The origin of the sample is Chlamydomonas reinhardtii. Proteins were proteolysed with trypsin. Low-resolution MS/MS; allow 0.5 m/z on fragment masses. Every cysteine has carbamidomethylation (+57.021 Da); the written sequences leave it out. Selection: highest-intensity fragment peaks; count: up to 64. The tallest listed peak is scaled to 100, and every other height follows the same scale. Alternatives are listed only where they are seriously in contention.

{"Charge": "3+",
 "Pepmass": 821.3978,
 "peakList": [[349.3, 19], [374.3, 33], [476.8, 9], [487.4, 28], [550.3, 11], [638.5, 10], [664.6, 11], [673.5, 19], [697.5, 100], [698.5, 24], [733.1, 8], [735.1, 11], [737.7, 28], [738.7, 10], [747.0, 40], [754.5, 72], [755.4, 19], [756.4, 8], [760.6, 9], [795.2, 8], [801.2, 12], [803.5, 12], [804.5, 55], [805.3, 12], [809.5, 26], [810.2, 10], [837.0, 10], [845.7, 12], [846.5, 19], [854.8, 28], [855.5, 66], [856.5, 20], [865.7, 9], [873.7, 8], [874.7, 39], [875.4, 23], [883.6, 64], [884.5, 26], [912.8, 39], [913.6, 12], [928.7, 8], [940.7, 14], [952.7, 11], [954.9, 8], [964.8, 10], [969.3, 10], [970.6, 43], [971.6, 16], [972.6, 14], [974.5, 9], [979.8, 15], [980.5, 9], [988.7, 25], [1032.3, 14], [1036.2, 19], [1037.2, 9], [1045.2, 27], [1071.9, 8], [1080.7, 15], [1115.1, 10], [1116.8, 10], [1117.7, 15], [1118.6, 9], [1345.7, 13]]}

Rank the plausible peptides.
- FSGPTVHFVDEEFDTGPILAQR [almost certain, 99%]

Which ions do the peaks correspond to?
{"y(6)": 697.5, "y(7)": 754.5, "y(8)": 855.5, "b(16)²⁺": 883.6, "b(14)²⁺": 804.5, "y(9)": 970.6, "b(13)²⁺": 747.0, "b(16)-H2O²⁺": 874.7, "y(3)": 374.3, "y(4)": 487.4, "b(15)²⁺": 854.8, "b(19)²⁺": 1045.2, "b(18)²⁺": 988.7, "y(6) iso1": 698.5, "y(8) iso1": 856.5, "y(7) iso1": 755.4, "y(6)²⁺": 349.3, "b(12)²⁺": 673.5, "b(19)-H2O²⁺": 1036.2, "y(9) iso1": 971.6, "b(20)²⁺": 1080.7, "y(10)": 1117.7, "b(12)": 1345.7, "b(12)-H2O²⁺": 664.6, "y(10) iso1": 1118.6, "y(16)-H2O²⁺": 928.7}

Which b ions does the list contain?
b12, b13, b14, b15, b16, b18, b19 and b20.

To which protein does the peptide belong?
phosphoribosylglycinamide formyltransferase 1 (CHLRE_12g550700v5, A0A2K3D664), residues 227 to 248.

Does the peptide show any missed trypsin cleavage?
No missed cleavages.